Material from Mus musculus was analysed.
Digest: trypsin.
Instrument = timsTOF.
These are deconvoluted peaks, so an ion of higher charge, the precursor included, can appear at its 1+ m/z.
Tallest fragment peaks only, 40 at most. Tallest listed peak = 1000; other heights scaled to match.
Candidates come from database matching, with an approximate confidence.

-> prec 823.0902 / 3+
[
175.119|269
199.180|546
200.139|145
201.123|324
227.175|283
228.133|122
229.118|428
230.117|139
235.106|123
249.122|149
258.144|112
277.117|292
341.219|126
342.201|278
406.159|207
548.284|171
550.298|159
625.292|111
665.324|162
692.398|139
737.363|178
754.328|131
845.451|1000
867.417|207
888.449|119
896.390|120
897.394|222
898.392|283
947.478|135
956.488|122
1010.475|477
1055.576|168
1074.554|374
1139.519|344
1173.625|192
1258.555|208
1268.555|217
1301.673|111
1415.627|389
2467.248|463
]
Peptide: [Carbamidomethyl]-KVAVPFSPAVGVDFELESFSER
Posterior probability: 15%
Other possibilities: K[Carbamidomethyl]VAVPFSPAVGVDFELESFSER 10%; none of these 75%
These differ only in where the modification sits.
Assigned peaks for the first candidate: 175.119 = y1 | 625.292 = y5 | 754.328 = y6 | 867.417 = y7 | 1258.555 = y10 | 956.488 = b18-H2O++ | 2467.248 = p